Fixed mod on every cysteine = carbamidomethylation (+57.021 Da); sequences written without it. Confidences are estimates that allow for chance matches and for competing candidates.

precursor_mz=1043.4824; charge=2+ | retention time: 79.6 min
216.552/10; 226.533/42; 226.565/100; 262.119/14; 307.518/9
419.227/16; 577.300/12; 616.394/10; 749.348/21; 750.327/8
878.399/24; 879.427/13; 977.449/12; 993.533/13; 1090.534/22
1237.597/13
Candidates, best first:
1. NFEESELFIVEGDSAGGSAK (confidence 90%)
PTMs: none
Calculated mass: 2084.9538 Da
Error: -1.7 ppm
Matched intensity: 39%
Bonds covered: 8 of 19
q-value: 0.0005
Neutral mass: 2084.950 Da
Peak labels:
b2+	262.119
y5+	419.227
y7+	577.300
y9+	749.348
y10+	878.399
y11+	977.449
y12+	1090.534
y13+	1237.597

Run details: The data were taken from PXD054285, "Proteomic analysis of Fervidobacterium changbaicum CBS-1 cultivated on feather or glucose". Organism of origin: Fervidobacterium changbaicum. Experimental condition: strain: CBS-1; genome: CP026721. Digestion: trypsin. Spectrometer: Orbitrap Exploris 480.